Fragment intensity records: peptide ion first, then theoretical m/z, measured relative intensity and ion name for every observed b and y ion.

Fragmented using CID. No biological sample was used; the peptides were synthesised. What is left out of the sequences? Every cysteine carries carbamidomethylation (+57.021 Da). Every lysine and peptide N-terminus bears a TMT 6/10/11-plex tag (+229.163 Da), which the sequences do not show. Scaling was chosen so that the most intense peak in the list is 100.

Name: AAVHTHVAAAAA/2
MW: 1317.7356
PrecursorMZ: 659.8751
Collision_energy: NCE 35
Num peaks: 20
301.207 2 b1
372.244 1 b2
374.203 1 y5
423.743 7 b6++
471.313 3 b3
473.272 23 y6
474.257 8 y10++
508.796 34 b8++
509.775 2 y11++
544.314 41 b9++
579.833 75 b10++
608.372 3 b4
610.331 3 y7
615.351 100 b11++
709.419 3 b5
846.478 3 b6
848.437 1 y9
945.547 3 b7
1016.584 1 b8
1018.543 1 y11

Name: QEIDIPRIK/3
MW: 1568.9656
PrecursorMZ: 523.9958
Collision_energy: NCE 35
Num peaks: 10
371.760 2 y4++
376.276 1 y1
428.303 100 y5++
487.271 2 b2
489.360 2 y2
541.314 2 b7++
542.358 4 y7++
606.879 2 y8++
715.382 34 b4
828.466 1 b5

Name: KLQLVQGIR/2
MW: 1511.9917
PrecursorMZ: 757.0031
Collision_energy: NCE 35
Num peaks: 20
288.203 3 y2
345.224 5 y3
471.331 28 b4++
473.283 7 y4
520.865 21 b5++
572.352 9 y5
584.895 53 b6++
587.428 42 b1
613.405 100 b7++
669.947 49 b8++
685.436 13 y6
700.512 17 b2
813.494 19 y7
828.571 23 b3
926.578 49 y8
941.655 24 b4
1040.723 31 b5
1168.782 15 b6
1225.803 14 b7
1338.887 28 b8

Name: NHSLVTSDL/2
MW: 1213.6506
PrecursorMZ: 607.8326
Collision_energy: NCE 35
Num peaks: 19
247.129 5 y2
334.161 3 y3
341.198 7 b4++
344.213 1 b1
390.732 19 b5++
435.209 14 y4
436.230 3 y8++
441.256 9 b6++
481.272 6 b2
484.772 7 b7++
534.277 12 y5
542.285 100 b8++
568.304 4 b3
647.361 1 y6
681.388 14 b4
734.393 1 y7
780.457 36 b5
871.452 1 y8
881.504 5 b6

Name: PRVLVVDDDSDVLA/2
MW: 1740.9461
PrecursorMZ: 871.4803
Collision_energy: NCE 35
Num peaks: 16
504.824 7 b7++
562.337 13 b8++
619.851 11 b9++
663.367 2 b10++
695.477 2 b4
720.880 100 b11++
770.414 84 b12++
794.545 4 b5
826.956 46 b13++
849.347 1 y8
893.613 3 b6
1008.640 4 b7
1123.667 2 b8
1238.694 1 b9
1440.753 3 b11
1539.822 3 b12

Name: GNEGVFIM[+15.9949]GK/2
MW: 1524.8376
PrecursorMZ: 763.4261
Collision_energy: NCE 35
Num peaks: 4
530.277 100 b3
686.367 100 b5
946.520 50 b7
996.575 50 y7

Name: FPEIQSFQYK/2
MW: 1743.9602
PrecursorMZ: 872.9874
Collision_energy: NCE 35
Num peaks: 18
376.276 13 y1
377.239 41 b1
474.291 1 b2
539.339 18 y2
603.334 23 b3
667.398 15 y3
716.418 14 b4
814.466 15 y4
844.477 16 b5
901.498 30 y5
931.509 6 b6
1029.557 23 y6
1078.577 5 b7
1142.641 23 y7
1206.636 12 b8
1271.683 3 y8
1368.736 100 y9
1369.699 58 b9

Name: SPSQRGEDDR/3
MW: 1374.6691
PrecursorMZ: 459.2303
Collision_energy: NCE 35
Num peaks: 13
175.119 10 y1
290.146 30 y2
317.202 2 b1
393.227 3 b5++
405.173 2 y3
421.738 1 b6++
438.202 2 y7++
486.259 3 b7++
501.287 1 b3
530.244 2 y9++
543.773 100 b8++
591.237 3 y5
601.286 31 b9++

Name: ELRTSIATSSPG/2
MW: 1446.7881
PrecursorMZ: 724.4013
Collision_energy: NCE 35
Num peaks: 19
260.124 3 y3
359.213 6 b1
465.285 4 b6++
472.297 2 b2
500.803 9 b7++
519.241 1 y6
551.327 19 b8++
594.843 42 b9++
628.398 6 b3
638.359 100 b10++
686.885 9 b11++
816.478 2 b5
929.562 10 b6
976.506 3 y10
1000.599 15 b7
1089.590 12 y11
1101.646 9 b8
1188.679 10 b9
1275.711 39 b10